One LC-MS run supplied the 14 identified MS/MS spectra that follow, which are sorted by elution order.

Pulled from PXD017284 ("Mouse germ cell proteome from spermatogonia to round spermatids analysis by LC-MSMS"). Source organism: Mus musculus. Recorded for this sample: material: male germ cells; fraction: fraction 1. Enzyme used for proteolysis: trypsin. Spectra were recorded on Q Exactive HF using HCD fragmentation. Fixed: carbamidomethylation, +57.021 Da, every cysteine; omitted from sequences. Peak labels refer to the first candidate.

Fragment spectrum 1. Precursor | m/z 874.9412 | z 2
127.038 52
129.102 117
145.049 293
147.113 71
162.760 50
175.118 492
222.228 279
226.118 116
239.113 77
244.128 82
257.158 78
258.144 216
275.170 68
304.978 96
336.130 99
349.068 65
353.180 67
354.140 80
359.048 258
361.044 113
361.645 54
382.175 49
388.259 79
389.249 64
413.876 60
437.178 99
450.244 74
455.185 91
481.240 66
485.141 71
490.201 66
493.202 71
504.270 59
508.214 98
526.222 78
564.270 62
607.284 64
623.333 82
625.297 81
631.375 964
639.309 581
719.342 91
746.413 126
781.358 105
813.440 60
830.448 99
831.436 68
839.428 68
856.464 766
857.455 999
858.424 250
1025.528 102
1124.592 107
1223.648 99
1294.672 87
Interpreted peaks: [(129.102, "y1-H2O"), (1124.592, "y9"), (1025.528, "y8"), (437.178, "b4-H2O"), (1223.648, "y10"), (336.130, "b3-H2O"), (508.214, "b5-H2O"), (455.185, "b4"), (625.297, "b6"), (354.140, "b3"), (526.222, "b5"), (147.113, "y1"), (607.284, "b6-H2O"), (389.249, "y3"), (504.270, "y4")]
Candidate peptides:
* ESHTAVVYTEKDNKK, probability 90%
Chemical formula: C75H121N21O27; Bond coverage: 8 of 14; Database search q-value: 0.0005; From protein: Host cell factor 1 (Hcfc1, Q61191)

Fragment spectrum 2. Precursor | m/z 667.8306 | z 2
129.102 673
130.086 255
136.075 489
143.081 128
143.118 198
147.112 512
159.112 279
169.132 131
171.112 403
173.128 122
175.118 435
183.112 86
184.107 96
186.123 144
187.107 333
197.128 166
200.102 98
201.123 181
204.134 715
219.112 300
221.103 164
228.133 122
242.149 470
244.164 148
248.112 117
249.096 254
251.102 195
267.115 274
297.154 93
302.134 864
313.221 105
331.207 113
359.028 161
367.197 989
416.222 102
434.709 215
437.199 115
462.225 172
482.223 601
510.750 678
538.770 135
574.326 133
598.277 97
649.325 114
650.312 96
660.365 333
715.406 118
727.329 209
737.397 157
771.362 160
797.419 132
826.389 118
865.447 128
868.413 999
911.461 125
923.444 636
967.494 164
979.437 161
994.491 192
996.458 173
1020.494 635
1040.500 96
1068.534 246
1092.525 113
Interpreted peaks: [(510.750, "y9^2+"), (129.102, "y1-H2O"), (923.444, "y8"), (1020.494, "y9"), (147.112, "y1"), (136.075, "imm Y"), (130.086, "y1-NH3"), (727.329, "y6"), (201.123, "b2"), (462.225, "y8^2+"), (173.128, "a2"), (826.389, "y7"), (598.277, "y5"), (297.154, "b3-H2O"), (183.112, "b2-H2O")]
Candidate peptides:
* LSNPPVENSSYK, probability 99%
Chemical formula: C58H91N15O21; Bond coverage: 7 of 11; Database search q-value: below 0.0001; From protein: MORC family CW-type zinc finger protein 3 (Morc3, F7BJB9)

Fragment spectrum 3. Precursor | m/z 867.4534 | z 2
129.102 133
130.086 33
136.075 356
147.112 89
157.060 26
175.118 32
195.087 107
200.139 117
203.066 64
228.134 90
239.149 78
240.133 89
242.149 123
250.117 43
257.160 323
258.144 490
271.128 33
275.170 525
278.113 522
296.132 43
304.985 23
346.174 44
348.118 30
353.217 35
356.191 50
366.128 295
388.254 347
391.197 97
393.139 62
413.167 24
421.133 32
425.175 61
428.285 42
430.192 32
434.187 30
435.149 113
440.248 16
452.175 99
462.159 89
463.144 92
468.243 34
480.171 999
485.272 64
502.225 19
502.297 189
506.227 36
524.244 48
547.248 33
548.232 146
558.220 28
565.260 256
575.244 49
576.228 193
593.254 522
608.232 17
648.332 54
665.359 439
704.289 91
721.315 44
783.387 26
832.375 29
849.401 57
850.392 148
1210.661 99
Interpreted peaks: [(129.102, "y1-H2O"), (200.139, "y2-H2O"), (195.087, "b2"), (1210.661, "y11"), (147.112, "y1"), (425.175, "b4"), (849.401, "b8"), (524.244, "b5"), (296.132, "b3"), (428.285, "y4"), (506.227, "b5-H2O"), (130.086, "y1-NH3")]
Candidate peptides:
* GHTEVPEVKEEAPLAK, probability 85%
Chemical formula: C76H124N20O26; Bond coverage: 7 of 15; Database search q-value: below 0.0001; From protein: Phosphatidylinositol-3,5-bisphosphate 3-phosphatase MTMR3 (Mtmr3, Q8K296)

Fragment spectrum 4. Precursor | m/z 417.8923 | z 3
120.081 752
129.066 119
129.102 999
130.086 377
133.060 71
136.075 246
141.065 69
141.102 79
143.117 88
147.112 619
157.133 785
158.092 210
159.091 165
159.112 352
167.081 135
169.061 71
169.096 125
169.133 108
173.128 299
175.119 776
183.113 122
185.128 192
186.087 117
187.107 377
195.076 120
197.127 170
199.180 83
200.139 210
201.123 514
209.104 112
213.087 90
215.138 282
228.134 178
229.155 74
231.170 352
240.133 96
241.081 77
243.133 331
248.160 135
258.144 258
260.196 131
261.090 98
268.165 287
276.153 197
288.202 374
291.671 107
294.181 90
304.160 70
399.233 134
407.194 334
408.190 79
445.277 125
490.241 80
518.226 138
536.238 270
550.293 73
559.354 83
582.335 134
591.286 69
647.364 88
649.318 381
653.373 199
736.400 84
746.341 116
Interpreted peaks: [(129.102, "y1-H2O"), (147.112, "y1"), (130.086, "y1-NH3"), (653.373, "y6"), (582.335, "y5"), (260.196, "y2"), (445.277, "y4"), (291.671, "y5^2+"), (241.081, "b2-H2O")]
Candidate peptides:
* EELNIAHANLK, probability 90%
Chemical formula: C54H90N16O18; Bond coverage: 5 of 10; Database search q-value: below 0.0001; From protein: Centromere-associated protein E (Cenpe, Q6RT24)

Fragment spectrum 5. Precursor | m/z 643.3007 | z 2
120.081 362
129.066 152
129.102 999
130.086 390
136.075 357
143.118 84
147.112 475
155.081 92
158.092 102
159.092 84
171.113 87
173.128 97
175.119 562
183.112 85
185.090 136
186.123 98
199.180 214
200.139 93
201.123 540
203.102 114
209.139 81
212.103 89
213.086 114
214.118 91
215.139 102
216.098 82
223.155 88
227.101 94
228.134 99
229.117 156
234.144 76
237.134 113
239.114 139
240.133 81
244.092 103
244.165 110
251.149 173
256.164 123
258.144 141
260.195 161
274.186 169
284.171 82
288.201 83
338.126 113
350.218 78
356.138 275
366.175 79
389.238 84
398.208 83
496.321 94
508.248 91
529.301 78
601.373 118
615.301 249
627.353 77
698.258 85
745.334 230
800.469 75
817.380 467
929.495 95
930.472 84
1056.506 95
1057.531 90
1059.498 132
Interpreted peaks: [(175.119, "y1"), (817.380, "y7"), (120.081, "imm F"), (356.138, "b3"), (338.126, "b3-H2O"), (158.092, "y1-NH3"), (508.248, "y4"), (930.472, "y8")]
Candidate peptides:
* MSHLPPDFEGR, probability 90%
Chemical formula: C56H84N16O17S; Bond coverage: 4 of 10; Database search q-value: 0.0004; From protein: Vacuolar protein sorting-associated protein 28 homolog (Vps28, Q9D1C8)

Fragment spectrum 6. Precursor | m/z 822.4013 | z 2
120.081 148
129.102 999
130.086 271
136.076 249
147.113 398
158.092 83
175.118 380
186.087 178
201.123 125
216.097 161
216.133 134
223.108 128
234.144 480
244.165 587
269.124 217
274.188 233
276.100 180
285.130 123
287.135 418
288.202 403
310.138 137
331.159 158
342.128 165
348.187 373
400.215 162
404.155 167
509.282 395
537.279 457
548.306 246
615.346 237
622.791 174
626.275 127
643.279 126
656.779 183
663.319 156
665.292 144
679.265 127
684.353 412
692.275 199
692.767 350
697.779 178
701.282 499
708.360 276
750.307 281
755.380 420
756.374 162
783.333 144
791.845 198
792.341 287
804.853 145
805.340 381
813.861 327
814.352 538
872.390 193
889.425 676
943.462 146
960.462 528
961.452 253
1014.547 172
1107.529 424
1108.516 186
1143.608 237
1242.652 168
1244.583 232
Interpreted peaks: [(129.102, "y1-H2O"), (889.425, "y8"), (960.462, "y9"), (234.144, "y2"), (537.279, "b5"), (1107.529, "y10"), (755.380, "b7"), (287.135, "b3"), (684.353, "b6"), (147.113, "y1"), (509.282, "a5"), (348.187, "y3"), (130.086, "y1-NH3"), (548.306, "y5"), (1244.583, "y11"), (269.124, "b3-H2O"), (872.390, "y8-NH3"), (622.791, "y11^2+"), (342.128, "internal-PED"), (400.215, "b4"), (331.159, "y3-NH3"), (663.319, "y6"), (120.081, "imm F"), (216.133, "y2-H2O")]
Candidate peptides:
* ASQLHFAPEDSLNSK, probability 99%
Chemical formula: C71H110N20O25; Bond coverage: 10 of 14; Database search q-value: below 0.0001; From protein: Centrosomal protein of 72 kDa (Cep72, Q9D3R3)

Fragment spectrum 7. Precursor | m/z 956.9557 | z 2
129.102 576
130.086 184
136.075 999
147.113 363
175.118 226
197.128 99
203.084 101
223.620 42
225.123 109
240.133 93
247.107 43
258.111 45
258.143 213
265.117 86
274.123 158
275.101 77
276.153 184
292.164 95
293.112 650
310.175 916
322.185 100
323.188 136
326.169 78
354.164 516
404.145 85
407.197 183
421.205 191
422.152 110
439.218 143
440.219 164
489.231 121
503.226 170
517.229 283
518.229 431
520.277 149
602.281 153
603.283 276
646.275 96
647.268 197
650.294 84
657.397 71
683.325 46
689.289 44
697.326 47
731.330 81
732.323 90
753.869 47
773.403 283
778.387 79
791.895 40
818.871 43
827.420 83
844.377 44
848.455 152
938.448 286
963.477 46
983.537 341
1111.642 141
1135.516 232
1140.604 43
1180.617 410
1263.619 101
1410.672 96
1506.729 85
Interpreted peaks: [(129.102, "y1-H2O"), (147.113, "y1"), (1135.516, "y11"), (258.143, "y2-H2O"), (130.086, "y1-NH3"), (276.153, "y2"), (407.197, "y3"), (503.226, "b4"), (848.455, "y8"), (520.277, "y4"), (1263.619, "y12"), (1410.672, "y13"), (1506.729, "b14"), (650.294, "b5"), (778.387, "b6"), (753.869, "b14^2+"), (697.326, "b13^2+"), (963.477, "y9"), (818.871, "y15-NH3^2+")]
Candidate peptides:
* KMQDFKGDDGTGLLMEK, probability 99%
Chemical formula: C81H133N21O28S2; Bond coverage: 9 of 16; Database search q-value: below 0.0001

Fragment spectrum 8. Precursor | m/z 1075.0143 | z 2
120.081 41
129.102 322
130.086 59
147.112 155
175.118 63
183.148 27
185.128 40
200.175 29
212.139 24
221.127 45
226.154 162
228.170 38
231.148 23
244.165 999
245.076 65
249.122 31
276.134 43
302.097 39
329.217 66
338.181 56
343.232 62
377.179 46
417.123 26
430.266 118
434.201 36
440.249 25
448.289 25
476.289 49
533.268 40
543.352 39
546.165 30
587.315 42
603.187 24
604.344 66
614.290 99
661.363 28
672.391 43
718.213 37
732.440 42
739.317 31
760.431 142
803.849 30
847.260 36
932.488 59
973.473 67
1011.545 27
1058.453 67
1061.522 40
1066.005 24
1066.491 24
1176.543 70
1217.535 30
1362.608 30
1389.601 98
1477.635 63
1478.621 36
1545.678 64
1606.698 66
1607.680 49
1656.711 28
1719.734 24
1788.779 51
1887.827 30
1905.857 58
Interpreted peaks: [(244.165, "y2"), (129.102, "y1-H2O"), (226.154, "y2-H2O"), (147.112, "y1"), (760.431, "b7"), (430.266, "y4"), (1389.601, "y13"), (1176.543, "b11"), (973.473, "y9"), (329.217, "b3"), (1606.698, "b15"), (604.344, "b5"), (245.076, "internal-DE"), (1545.678, "y15"), (1477.635, "b14"), (343.232, "y3"), (932.488, "b9"), (130.086, "y1-NH3"), (1905.857, "b18"), (1788.779, "b17-H2O"), (476.289, "b4"), (377.179, "internal-TFQ"), (221.127, "internal-TF-CO"), (672.391, "y6"), (276.134, "internal-FQ"), (732.440, "a7"), (587.315, "b5-NH3"), (120.081, "imm F"), (1061.522, "b10"), (543.352, "y5"), (302.097, "internal-GDE"), (228.170, "b2"), (434.201, "internal-TFQG"), (249.122, "internal-TF"), (739.317, "b14^2+"), (803.849, "b15^2+"), (1217.535, "y11"), (1362.608, "b13"), (1887.827, "b18-H2O"), (200.175, "a2"), (661.363, "b6"), (1656.711, "y16-NH3"), (417.123, "internal-GDED"), (448.289, "a4"), (1066.005, "parent-H2O^2+"), (1066.491, "parent-NH3^2+")]
Candidate peptides:
* KVTFQGVGDEDGEDEISVPK, probability 99%
Chemical formula: C92H145N23O36; Bond coverage: 16 of 19; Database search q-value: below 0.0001; From protein: CD2 antigen cytoplasmic tail-binding protein 2 (Cd2bp2, Q9CWK3)

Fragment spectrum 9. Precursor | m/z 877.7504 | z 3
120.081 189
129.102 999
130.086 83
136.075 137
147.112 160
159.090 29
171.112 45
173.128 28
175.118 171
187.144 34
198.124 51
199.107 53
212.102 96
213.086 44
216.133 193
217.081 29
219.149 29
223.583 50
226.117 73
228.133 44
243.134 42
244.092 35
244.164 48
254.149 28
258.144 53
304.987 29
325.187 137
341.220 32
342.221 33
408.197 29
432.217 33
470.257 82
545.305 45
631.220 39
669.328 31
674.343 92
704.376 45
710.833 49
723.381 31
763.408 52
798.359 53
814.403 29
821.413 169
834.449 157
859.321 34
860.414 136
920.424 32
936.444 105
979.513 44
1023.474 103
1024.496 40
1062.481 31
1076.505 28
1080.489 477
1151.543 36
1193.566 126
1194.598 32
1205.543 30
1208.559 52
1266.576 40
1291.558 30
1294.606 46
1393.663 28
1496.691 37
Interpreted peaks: [(1080.489, "y9"), (216.133, "b2"), (120.081, "imm F"), (175.118, "y1"), (821.413, "y6"), (325.187, "internal-PNL"), (1193.566, "y10"), (936.444, "y7"), (1023.474, "y8"), (674.343, "y5"), (470.257, "internal-NLLE"), (199.107, "b2-NH3"), (258.144, "internal-LGS"), (1208.559, "y21^2+"), (198.124, "b2-H2O"), (710.833, "b13-H2O^2+"), (1294.606, "y11"), (545.305, "y4"), (1496.691, "y13"), (1151.543, "y20-NH3^2+"), (432.217, "y3"), (1062.481, "y9-H2O"), (669.328, "b12^2+")]
Candidate peptides:
* SKPNLLEHSESDTLGSDFELQER, probability 98%
Chemical formula: C111H175N31O43; Bond coverage: 12 of 22; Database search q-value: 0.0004; From protein: Centrosomal protein of 78 kDa (Cep78, Q6IRU7)

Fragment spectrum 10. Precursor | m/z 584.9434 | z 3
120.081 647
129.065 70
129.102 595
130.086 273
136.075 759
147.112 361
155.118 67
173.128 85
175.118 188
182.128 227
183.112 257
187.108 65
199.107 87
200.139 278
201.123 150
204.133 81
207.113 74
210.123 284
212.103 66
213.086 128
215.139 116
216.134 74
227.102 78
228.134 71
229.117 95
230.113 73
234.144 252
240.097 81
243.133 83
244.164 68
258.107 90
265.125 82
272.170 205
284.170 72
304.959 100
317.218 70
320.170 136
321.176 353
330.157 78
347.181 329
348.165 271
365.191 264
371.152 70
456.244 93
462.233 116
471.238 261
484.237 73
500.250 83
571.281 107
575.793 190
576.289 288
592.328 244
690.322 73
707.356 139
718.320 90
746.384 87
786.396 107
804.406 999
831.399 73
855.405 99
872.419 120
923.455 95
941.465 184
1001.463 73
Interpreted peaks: [(136.075, "imm Y"), (120.081, "imm F"), (129.102, "y1-H2O"), (147.112, "y1"), (130.086, "y1-NH3"), (872.419, "y8"), (571.281, "b5-H2O"), (855.405, "y8-NH3"), (258.107, "b2"), (500.250, "b4-H2O"), (240.097, "b2-H2O"), (204.133, "y2"), (230.113, "a2"), (1001.463, "y9"), (317.218, "y3"), (187.108, "y2-NH3")]
Candidate peptides:
* QEIFAYEMESHALGK, probability 90%
Chemical formula: C78H117N19O25S; Bond coverage: 6 of 14; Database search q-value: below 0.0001; From protein: snRNA-activating protein complex subunit 3 (Snapc3, Q9D2C9)
Probably co-isolated: QVHPDTGISSK (2+, m/z 584.80): b2 228.134, y2 234.144, y3 321.176, b3 365.191, y6 592.328, y7 707.356, y8 804.406, y9 941.465

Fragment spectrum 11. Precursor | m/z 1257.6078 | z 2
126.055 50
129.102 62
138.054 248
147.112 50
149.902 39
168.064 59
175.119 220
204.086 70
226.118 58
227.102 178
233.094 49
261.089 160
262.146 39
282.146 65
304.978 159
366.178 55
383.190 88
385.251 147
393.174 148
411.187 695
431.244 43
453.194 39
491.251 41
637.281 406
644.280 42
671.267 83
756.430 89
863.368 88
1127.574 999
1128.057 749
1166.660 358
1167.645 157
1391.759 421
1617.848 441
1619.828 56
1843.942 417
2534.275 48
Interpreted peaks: [(1127.574, "y22^2+"), (411.187, "internal-EPPS"), (1617.848, "y16"), (1391.759, "y14"), (1843.942, "y18"), (637.281, "internal-PPSEPE"), (1166.660, "y12"), (175.119, "y1"), (227.102, "internal-EP"), (261.089, "b2"), (385.251, "y3"), (756.430, "y8"), (671.267, "b6"), (282.146, "internal-PPS"), (226.118, "internal-PQ"), (233.094, "a2"), (453.194, "internal-EPEP")]
Candidate peptides:
* MEPPSEPEPEPQPLAEASAAAPLR, probability 90%
Chemical formula: C109H172N28O38S; Bond coverage: 8 of 23; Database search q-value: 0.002; From protein: Unconventional prefoldin RPB5 interactor (Uri1, Q3TLD5)

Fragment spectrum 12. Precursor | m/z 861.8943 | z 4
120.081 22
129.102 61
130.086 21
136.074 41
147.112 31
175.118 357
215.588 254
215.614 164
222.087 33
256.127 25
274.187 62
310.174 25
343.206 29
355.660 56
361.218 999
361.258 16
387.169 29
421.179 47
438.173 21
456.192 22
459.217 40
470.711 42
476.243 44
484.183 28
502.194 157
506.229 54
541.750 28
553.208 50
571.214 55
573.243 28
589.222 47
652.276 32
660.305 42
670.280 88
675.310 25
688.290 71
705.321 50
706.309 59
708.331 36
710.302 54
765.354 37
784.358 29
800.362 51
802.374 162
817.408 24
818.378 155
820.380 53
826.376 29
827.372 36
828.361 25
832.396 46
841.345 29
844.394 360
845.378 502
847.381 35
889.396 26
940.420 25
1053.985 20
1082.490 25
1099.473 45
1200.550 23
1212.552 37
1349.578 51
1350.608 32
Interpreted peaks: [(129.102, "y1-H2O"), (355.660, "b6^2+"), (710.302, "b6"), (506.229, "b9^2+"), (421.179, "b7^2+"), (1099.473, "y9"), (470.711, "b8^2+"), (136.074, "imm Y"), (1212.552, "y10"), (147.112, "y1"), (841.345, "b7"), (541.750, "b10^2+"), (573.243, "b5"), (889.396, "y15^2+"), (675.310, "y11^2+"), (1082.490, "b10"), (940.420, "b8"), (310.174, "y2"), (130.086, "y1-NH3"), (1053.985, "y18^2+")]
Candidate peptides:
* KEDAEHMVAAQQDTLDAEIHIETENQGMYK, probability 90%
Chemical formula: C144H226N40O54S2; Bond coverage: 13 of 29; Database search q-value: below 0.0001; From protein: Brefeldin A-inhibited guanine nucleotide-exchange protein 2 (Arfgef2, A2A5R2)

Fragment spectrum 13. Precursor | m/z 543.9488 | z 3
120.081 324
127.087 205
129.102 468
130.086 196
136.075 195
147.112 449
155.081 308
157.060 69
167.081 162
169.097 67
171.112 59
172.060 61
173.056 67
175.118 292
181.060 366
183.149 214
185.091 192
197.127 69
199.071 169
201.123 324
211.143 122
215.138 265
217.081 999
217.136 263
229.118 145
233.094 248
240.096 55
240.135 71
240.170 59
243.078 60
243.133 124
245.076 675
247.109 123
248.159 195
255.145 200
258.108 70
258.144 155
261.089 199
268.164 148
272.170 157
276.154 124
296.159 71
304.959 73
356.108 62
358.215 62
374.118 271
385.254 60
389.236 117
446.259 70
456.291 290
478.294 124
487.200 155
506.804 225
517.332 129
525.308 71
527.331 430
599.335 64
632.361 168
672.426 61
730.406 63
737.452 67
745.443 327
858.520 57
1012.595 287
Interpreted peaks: [(217.081, "a2"), (245.076, "b2"), (129.102, "y1-H2O"), (147.112, "y1"), (745.443, "y6"), (1012.595, "y9"), (374.118, "b3"), (506.804, "y9^2+"), (130.086, "y1-NH3"), (632.361, "y5"), (258.144, "y2-H2O"), (268.164, "internal-IGP"), (517.332, "y4"), (276.154, "y2"), (478.294, "y8^2+"), (389.236, "y3"), (356.108, "b3-H2O"), (858.520, "y7")]
Candidate peptides:
* DEEMIGPILDKLEK, probability 99%
Chemical formula: C71H120N16O25S; Bond coverage: 11 of 13; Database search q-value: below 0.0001; From protein: Obg-like ATPase 1 (Ola1, Q9CZ30)

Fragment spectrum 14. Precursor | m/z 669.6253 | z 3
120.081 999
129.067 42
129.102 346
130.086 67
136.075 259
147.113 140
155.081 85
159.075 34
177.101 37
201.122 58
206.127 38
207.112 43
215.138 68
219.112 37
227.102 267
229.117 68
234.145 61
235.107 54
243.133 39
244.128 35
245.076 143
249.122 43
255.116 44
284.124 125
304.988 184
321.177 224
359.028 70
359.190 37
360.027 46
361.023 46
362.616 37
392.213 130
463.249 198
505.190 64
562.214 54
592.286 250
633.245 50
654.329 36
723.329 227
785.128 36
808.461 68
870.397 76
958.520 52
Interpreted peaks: [(120.081, "imm F"), (129.102, "y1-H2O"), (227.102, "internal-PE"), (136.075, "imm Y"), (592.286, "y6"), (723.329, "y7"), (321.177, "y3"), (463.249, "y5"), (245.076, "internal-DE"), (147.113, "y1"), (392.213, "y4"), (284.124, "b3"), (155.081, "b2"), (870.397, "y8"), (229.117, "internal-LD"), (130.086, "y1-NH3"), (505.190, "internal-PEYD"), (234.145, "y2"), (201.122, "internal-LD-CO"), (562.214, "b5"), (633.245, "b6"), (219.112, "internal-AF"), (159.075, "internal-AS")]
Candidate peptides:
* GPEYDAFLDEFMEAASSK, probability 99%
Chemical formula: C89H127N19O32S; Bond coverage: 12 of 17; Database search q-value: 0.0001; From protein: NADP-dependent malic enzyme (Me1, P06801)